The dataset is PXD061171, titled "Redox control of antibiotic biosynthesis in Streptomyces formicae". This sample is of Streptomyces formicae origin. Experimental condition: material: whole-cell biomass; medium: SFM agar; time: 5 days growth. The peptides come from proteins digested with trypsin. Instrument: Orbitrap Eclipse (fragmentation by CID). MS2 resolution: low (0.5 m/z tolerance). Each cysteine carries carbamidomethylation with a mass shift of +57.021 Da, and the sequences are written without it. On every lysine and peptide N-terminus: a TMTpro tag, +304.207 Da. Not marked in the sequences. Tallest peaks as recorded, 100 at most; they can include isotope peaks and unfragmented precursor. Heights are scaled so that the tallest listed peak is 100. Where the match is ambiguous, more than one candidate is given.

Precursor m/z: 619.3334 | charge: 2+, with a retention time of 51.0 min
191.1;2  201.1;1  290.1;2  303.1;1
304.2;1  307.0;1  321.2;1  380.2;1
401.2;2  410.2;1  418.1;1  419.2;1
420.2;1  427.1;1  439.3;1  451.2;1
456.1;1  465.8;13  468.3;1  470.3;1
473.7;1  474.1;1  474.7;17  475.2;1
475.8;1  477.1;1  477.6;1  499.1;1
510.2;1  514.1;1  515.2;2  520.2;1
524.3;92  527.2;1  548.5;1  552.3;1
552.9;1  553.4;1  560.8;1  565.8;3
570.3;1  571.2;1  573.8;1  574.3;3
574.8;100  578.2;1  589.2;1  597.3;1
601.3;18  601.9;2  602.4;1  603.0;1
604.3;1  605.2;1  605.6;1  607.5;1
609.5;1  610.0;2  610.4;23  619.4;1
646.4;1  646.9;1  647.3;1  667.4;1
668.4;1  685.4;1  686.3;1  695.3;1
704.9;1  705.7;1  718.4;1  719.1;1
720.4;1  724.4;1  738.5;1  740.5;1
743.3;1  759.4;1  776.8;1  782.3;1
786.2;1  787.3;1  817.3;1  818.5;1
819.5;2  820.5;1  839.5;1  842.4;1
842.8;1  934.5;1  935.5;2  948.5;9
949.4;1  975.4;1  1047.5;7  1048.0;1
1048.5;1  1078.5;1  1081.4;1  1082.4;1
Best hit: AAAEATEVTA
ID confidence: highly likely, 90%
Lower-ranked matches: n/a
PTMs: only the fixed ones
Molecular formula: C46[13C]7H89N11[15N]2O20
Monoisotopic mass: 1236.6522 Da
Precursor mass error: +0.0 ppm
Intensity explained: 13%
Organism: Streptomyces formicae
Precursor neutral mass: 1236.652 Da
Interpreted peaks: y3 = 290.1, b6 = 819.5, b7 = 948.5, b8 = 1047.5, y6-NH3 = 574.3, p-H2O++ = 610.4, b6 isotope = 820.5, b7 isotope = 949.4